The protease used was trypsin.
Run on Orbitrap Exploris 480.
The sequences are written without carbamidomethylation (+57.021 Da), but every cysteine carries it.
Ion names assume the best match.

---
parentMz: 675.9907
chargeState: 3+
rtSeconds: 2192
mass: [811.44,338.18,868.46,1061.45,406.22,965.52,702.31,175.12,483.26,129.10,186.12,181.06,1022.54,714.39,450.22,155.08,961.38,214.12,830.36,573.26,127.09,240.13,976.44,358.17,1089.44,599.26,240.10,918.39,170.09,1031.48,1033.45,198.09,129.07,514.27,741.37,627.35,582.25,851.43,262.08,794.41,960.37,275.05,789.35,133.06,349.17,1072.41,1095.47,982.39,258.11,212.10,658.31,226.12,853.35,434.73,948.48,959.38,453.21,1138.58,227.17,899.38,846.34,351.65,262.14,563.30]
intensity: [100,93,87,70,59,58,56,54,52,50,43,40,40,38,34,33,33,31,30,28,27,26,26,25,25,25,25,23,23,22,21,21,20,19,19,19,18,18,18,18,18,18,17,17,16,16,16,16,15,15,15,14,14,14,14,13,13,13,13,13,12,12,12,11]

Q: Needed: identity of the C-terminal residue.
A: Asparagine (N)

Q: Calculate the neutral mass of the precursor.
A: 2024.950 Da, i.e. (m/z − 1.00728) × 3.

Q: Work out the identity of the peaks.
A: {"GP-CO internal": 127.09, "y1": 133.06, "GP internal": 155.08, "GPG internal": 212.10, "PQ internal": 226.12, "EQ-H2O internal": 240.10, "EQ internal": 258.11, "b6++": 351.65, "y3": 358.17, "y7++": 406.22, "y8++": 434.73, "y9++": 483.26, "y4": 514.27, "b5": 573.26, "b12-H2O++": 599.26, "y5": 627.35, "b6": 702.31, "y6": 714.39, "y7-NH3": 794.41, "y7": 811.44, "b7": 830.36, "y8-NH3": 851.43, "y8": 868.46, "b8-H2O": 899.38, "y9": 965.52, "y10": 1022.54, "a10": 1033.45, "b10": 1061.45}

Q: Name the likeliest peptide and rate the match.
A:
1) ERESAEQSSGPGPSLRPQN - 0.99

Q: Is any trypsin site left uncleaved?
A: 1 skipped, after R2.

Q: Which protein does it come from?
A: Protein PRRC2A (PRRC2A, P48634, Homo sapiens), residues 185 to 203; the same sequence is also encoded elsewhere (other genes: 1).